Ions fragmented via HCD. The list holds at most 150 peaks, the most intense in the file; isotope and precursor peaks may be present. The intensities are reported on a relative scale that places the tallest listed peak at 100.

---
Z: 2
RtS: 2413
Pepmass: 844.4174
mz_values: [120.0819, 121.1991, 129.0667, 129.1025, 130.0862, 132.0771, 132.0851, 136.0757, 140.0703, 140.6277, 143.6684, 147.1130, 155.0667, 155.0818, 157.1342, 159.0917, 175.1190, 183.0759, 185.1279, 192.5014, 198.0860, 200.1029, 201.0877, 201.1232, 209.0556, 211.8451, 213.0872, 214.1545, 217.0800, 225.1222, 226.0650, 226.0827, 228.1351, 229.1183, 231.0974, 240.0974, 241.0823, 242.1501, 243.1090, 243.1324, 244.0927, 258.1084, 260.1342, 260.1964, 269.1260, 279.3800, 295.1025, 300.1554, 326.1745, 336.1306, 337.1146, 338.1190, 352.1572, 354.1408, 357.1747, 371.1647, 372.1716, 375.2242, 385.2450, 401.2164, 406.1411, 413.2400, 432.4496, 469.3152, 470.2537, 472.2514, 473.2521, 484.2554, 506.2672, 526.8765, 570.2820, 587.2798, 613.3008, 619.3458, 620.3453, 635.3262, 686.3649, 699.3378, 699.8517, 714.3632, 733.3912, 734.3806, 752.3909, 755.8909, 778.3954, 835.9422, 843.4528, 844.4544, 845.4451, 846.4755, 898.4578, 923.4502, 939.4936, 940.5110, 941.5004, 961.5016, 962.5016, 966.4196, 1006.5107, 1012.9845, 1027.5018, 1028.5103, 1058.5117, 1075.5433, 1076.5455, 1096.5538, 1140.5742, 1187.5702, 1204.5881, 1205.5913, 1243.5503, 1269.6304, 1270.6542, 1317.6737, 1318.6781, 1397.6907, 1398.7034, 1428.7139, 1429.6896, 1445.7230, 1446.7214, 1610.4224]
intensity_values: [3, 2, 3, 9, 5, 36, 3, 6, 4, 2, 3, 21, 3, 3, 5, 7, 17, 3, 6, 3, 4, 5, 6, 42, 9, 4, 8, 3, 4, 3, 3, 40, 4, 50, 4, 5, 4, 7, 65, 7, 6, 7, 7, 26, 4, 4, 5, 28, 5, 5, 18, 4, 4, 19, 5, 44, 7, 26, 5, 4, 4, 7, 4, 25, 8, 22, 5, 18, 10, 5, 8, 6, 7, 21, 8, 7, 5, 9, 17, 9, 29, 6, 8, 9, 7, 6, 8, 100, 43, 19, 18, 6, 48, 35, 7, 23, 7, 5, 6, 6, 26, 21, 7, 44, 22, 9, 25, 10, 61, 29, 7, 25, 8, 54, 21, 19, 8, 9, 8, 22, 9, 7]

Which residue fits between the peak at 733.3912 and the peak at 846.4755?
Peak-to-peak difference 113.0843; matches leucine or isoleucine (L/I), residue mass 113.0841.

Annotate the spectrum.
* 243.1090 = b2+
* 1204.5881 = y10+
* 1317.6737 = y11+
* 229.1183 = int(DL)
* 371.1647 = b3+
* 1075.5433 = y9+
* 201.1232 = int(DL-CO)
* 226.0827 = b2-NH3+
* 733.3912 = y6+
* 1205.5913 = y10+ isotope
* 375.2242 = y3+
* 260.1964 = y2+
* 961.5016 = y8+
* 1445.7230 = y12+
* 472.2514 = y8-H2O++
* 1076.5455 = y9+ isotope
* 619.3458 = y5+
* 147.1130 = y1+
* 1318.6781 = y11+ isotope
* 846.4755 = y7+
* 354.1408 = b3-NH3+
* 484.2554 = b4+
* 506.2672 = y4+
* 1187.5702 = y10-NH3+
* 714.3632 = y12-H2O++
* 129.1025 = y1-H2O+
* 1446.7214 = y12+ isotope
* 1428.7139 = y12-NH3+
* 620.3453 = y5+ isotope
* 1058.5117 = y9-NH3+
* 372.1716 = b3+ isotope
* 778.3954 = y13-H2O++
* 242.1501 = int(QL)
* 962.5016 = y8+ isotope
* 243.1324 = int(LE)
* 613.3008 = b5+
* 244.0927 = int(EN)
* 357.1747 = int(LEN)
* 130.0862 = y1-NH3+
* 228.1351 = int(LN)
* 214.1545 = int(QL-CO)
* 225.1222 = int(LE-H2O)

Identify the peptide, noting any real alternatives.
NQQLENDLNLMDIK
Certainty: secure, 99%

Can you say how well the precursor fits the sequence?
The error is -2.6 ppm, given a calculated m/z of 844.4196.

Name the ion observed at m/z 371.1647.
m/z 371.1647 is identified as b3+, representing the first 3 residues (NQQ), charge 1+.

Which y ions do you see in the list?
y1, y2, y3, y4, y5, y6, y7, y8, y9, y10, y11 and y12.